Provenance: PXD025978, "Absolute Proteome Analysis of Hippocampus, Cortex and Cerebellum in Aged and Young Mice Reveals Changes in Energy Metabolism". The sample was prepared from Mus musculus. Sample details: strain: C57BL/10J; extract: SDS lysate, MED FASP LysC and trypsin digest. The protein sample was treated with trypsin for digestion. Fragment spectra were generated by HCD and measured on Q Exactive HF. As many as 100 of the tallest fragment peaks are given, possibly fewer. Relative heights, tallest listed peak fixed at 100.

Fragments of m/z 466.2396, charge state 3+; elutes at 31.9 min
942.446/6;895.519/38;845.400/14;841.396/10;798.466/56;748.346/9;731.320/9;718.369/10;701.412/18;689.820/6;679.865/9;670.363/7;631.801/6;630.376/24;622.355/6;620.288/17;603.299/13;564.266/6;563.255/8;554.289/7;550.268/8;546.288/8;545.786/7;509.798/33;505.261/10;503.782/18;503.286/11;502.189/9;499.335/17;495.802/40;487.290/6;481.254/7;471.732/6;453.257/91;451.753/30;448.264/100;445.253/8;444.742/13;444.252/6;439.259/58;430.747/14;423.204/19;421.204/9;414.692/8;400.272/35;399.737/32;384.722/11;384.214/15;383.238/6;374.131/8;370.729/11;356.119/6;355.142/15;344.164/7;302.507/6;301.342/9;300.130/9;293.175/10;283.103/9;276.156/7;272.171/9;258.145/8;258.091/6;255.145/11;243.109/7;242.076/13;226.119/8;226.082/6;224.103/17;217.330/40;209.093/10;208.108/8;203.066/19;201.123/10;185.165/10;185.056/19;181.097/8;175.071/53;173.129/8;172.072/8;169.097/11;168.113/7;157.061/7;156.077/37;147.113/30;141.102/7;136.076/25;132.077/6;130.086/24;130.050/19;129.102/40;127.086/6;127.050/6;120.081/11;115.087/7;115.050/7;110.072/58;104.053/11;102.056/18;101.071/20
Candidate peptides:
1. DSGNQPPAMVPRK | 99%
Chemical formula: C58H97N19O19S; Calculated monoisotopic mass: 1395.6929 Da; Precursor mass error: +2.9 ppm; Cleavages seen: 8 of 12; From protein: Glutathione S-transferase kappa 1 (Gstk1, Q9DCM2); Location: 50-62; Organism: Mus musculus
Ions assigned: [(448.264, "y8 2+"), (798.466, "y7"), (175.071, "a2"), (129.102, "y1-H2O"), (895.519, "y8"), (399.737, "y7 2+"), (147.113, "y1"), (130.086, "y1-NH3"), (630.376, "y5"), (101.071, "imm Q"), (185.056, "b2-H2O"), (203.066, "b2"), (701.412, "y6"), (503.782, "y9-NH3 2+"), (499.335, "y4"), (242.076, "b3-H2O"), (104.053, "imm M"), (502.189, "b5"), (300.130, "int GNQ"), (374.131, "b4"), (383.238, "y3-NH3"), (356.119, "b4-H2O")]